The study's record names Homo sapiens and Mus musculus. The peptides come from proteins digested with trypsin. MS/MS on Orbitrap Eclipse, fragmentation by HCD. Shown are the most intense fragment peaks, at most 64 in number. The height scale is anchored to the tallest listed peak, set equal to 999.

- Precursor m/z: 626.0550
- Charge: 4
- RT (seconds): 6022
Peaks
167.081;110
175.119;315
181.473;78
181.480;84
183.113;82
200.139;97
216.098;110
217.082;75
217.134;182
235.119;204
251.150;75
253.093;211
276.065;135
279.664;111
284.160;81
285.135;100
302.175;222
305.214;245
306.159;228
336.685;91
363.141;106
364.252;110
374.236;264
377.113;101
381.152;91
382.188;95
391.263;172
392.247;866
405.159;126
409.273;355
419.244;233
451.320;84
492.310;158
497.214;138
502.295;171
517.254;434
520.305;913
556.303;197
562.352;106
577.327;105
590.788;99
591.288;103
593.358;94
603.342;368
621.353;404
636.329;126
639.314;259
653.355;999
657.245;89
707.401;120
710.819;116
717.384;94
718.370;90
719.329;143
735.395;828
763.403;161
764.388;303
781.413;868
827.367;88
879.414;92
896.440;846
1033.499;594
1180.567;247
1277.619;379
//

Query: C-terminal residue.
That is arginine (R).

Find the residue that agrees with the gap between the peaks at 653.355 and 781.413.
A residue mass of 128.059, that of glutamine (Q), matches the observed gap of 128.058.

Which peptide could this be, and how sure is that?
#1 (tmtpro)-SQTNLTDC(cam)PFHDQPHLMR 99%

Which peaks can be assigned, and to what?
ion	m/z
y(1)	175.119
y(2)	306.159
y(3)	419.244
y(4)	556.303
y(5)	653.355
y(6)	781.413
y(7)	896.440
y(8)	1033.499
y(8)++	517.254
y(9)	1180.567
y(9)++	590.788
y(10)	1277.619
y(10)++	639.314
y(11)++	719.329
y(13)++	827.367
b(1)	392.247
b(2)	520.305
b(3)	621.353
b(4)	735.395
y(5)-NH3	636.329
y(6)-NH3	764.388
y(7)-NH3	879.414
y(11)-NH3++	710.819
b(2)-H2O	502.295
b(3)-H2O	603.342
b(4)-H2O	717.384
b(4)-NH3	718.370
a(1)	364.252
a(2)	492.310
a(3)	593.358
a(4)	707.401
int TN	216.098
int TD	217.082
int PH	235.119
int HL	251.150
int HD	253.093
int DC(cam)	276.065
int FH	285.135
int TDC(cam)	377.113
int HDQ	381.152
int PFH	382.188
int C(cam)PF	405.159
int PFHD	497.214
cleaved tag	305.214
y(9)++ isotope	591.288

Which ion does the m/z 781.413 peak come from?
m/z 781.413 is due to y(6), that is, the last 6 residues (QPHLMR), charge 1+.

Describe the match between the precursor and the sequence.
Against the calculated m/z of 626.0551, the error is -0.1 ppm.

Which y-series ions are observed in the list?
y1, y2, y3, y4, y5, y6, y7, y8, y9, y10, y11 and y13.

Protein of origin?
Cystatin-C (Cst3, P21460, Mus musculus), residues 96 to 113.